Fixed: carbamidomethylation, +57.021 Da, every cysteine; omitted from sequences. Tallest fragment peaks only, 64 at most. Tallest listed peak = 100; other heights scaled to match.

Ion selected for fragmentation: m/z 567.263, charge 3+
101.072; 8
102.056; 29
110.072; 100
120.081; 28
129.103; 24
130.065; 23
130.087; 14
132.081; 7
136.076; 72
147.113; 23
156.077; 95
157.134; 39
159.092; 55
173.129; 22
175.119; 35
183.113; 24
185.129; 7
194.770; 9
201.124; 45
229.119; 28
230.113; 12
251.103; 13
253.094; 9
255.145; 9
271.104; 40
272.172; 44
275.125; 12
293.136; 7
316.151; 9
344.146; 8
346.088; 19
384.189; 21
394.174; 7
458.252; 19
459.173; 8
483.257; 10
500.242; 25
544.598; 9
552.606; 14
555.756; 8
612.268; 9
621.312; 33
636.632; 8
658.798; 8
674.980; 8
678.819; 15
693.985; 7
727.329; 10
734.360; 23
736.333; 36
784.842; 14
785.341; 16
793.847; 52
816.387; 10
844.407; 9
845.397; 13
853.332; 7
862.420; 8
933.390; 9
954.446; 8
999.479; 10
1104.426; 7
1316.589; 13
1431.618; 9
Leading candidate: LDDDLEHQGGHVLDH (confidence 0.99)
Mods: none | Molecular formula: C71H106N22O27 | Theoretical neutral mass: 1698.7598 Da | Measured neutral mass: 1698.767 Da
Matched peaks:
156.077	y1 +H
271.104	y2 +D
384.189	y3 +L
483.257	y4 +V
734.360	y7 +GGH
862.420	y8 +Q
999.479	y9 +H
500.242	y9^2
678.819	y12^2 +DLE
736.333	y13^2 +D
793.847	y14^2 +D
229.119	b2 +LD
344.146	b3 +D
459.173	b4 +D
1316.589	b12
658.798	b12^2
253.094	y2-H2O
844.407	y8-H2O
845.397	y8-NH3
555.756	y10-H2O^2
727.329	y13-H2O^2
784.842	y14-H2O^2
785.341	y14-NH3^2
201.124	a2
316.151	a3
346.088	internal DDD
101.072	Imm-Q
102.056	Imm-E
110.072	Imm-H

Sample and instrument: Derived from Homo sapiens. Experimental condition: material: blood plasma. Fragmentation: HCD.